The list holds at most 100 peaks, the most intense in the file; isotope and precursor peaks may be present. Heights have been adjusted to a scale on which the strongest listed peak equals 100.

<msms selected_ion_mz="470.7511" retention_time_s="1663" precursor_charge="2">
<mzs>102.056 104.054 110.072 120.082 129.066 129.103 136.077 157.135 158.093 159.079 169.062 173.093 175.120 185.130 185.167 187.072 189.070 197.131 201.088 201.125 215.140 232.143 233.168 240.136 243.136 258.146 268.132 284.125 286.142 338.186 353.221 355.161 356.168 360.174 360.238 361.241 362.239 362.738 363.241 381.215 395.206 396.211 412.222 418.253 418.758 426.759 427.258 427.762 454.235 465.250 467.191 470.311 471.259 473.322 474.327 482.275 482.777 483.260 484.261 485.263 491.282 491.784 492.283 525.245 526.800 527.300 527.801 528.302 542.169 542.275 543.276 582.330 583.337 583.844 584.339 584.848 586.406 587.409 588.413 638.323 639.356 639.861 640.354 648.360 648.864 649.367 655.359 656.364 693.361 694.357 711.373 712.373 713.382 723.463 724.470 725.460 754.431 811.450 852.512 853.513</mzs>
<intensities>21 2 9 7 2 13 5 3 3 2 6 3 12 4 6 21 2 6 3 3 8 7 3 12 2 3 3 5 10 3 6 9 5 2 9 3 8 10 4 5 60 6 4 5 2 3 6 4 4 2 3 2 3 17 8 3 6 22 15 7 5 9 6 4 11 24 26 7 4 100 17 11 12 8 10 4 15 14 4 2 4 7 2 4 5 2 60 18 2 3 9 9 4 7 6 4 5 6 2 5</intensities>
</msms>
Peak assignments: 542.275 -> y4, 655.359 -> y5, 395.206 -> y3, 102.056 -> a1, 187.072 -> b2, 656.364 -> y5 isotope, 543.276 -> y4 isotope, 175.120 -> y1, 286.142 -> b3, 120.082 -> immonium F, 396.211 -> y3 isotope, 169.062 -> b2-18, 811.450 -> y7, 754.431 -> y6, 381.215 -> b4-18, 136.077 -> immonium Y, 525.245 -> y4-17, 268.132 -> b3-18, 258.146 -> a3, 338.186 -> y2, 158.093 -> y1-17, 159.079 -> a2
Hits: {"EGVLFGYR": "high", "EGVIFGYR": "very low"}
These differ only by I and L, which have the same mass.
Modifications: none; Elemental formula: C44H65N11O12; Calculated mass: 939.4814 Da; Error: +6.6 ppm; Intensity explained: 42%; Cleavages seen: 7 of 7; Observed mass: 939.488 Da; Order not shown by the fragments: none

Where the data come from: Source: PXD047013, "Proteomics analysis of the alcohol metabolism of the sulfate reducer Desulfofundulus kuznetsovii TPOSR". The sample is from Desulfofundulus sp. TPOSR. Sample conditions: strain: TPOSR (DSM 110707); genome: GCF_011393055.1; material: cells; treatment: methanol (20 mM) as electron donor; time: mid-exponential phase. The digesting enzyme was trypsin. Spectra from Orbitrap Exploris 480, fragmentation method HCD.